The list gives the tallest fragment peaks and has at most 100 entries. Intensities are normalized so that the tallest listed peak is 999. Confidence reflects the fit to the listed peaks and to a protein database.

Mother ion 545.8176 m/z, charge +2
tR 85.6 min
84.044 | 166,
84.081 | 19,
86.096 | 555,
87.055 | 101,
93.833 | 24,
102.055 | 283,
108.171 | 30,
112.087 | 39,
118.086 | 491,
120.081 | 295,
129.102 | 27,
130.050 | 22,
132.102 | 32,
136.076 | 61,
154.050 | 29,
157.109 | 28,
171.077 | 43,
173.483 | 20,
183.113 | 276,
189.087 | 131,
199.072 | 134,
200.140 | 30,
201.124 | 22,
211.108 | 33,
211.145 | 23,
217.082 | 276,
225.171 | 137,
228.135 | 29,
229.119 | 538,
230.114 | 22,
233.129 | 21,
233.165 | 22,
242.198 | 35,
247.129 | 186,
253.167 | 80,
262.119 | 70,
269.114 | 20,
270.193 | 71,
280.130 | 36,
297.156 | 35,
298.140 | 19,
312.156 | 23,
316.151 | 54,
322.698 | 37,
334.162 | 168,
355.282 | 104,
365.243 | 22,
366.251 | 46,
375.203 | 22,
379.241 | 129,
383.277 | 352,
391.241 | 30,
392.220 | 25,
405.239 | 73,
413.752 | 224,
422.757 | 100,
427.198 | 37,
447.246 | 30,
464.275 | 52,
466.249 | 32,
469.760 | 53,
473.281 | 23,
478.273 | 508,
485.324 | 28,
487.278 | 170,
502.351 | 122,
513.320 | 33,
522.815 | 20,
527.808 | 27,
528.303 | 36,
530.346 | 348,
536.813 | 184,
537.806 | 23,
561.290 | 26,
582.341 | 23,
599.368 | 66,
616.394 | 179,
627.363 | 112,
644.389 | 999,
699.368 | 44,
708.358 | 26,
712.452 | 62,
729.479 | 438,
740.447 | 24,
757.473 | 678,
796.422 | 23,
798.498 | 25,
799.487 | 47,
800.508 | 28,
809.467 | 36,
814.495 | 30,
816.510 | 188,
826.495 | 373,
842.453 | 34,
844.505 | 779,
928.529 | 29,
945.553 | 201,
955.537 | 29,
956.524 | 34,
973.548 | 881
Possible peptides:
  RLLFNLSEV (0.99)
Modified residues: none
Theoretical neutral mass: 1089.6182 Da
Precursor mass error: +2.2 ppm
Share of listed intensity explained: 87%
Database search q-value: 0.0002
From protein: Protein MMS22-like (MMS22L, Q6ZRQ5)
Species: Homo sapiens
Order not shown by the fragments: R1-L2
Interpreted peaks: y1 (118.086); y2 (247.129); y3 (334.162); y4 (447.246); y5 (561.290); y6 (708.358); b2 (270.193); b3 (383.277); b4 (530.346); b5 (644.389); b5(2+) (322.698); b6 (757.473); b6(2+) (379.241); b7 (844.505); b7(2+) (422.757); b8 (973.548); b8(2+) (487.278); y2-H2O (229.119); y3-H2O (316.151); b2-NH3 (253.167); b3-NH3 (366.251); b4-NH3 (513.320); b5-NH3 (627.363); b6-NH3 (740.447); b7-H2O (826.495); b7-H2O(2+) (413.752); b8-H2O (955.537); b8-NH3 (956.524); b8-H2O(2+) (478.273); a2 (242.198); a3 (355.282); a4 (502.351); a5 (616.394); a6 (729.479); a7 (816.510); a8 (945.553); parent-H2O(2+) (536.813); int LS-H2O (183.113); int SE-CO (189.087); int SE-H2O (199.072); int NL-CO (200.140); int LS (201.124); int SE (217.082); int NL (228.135); int FN (262.119); int LFN (375.203); immonium E-H2O (84.044); immonium L/I (86.096); immonium N (87.055); immonium E (102.055); immonium R-NH3 (112.087); immonium F (120.081)

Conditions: Organism of origin: Homo sapiens. Conditions of this sample: run type: fraction series; strain: SK-N-MC expressing HLA-A*02:01; material: cells; health: Ewing sarcoma; treatment: interferon gamma; dose: 100 IU/mL; time: 24 h; extract: HLA class I peptides (bb7.2 immunoprecipitation); fraction: 4. Protease: none. Fragmentation by HCD; spectra measured on Orbitrap Fusion.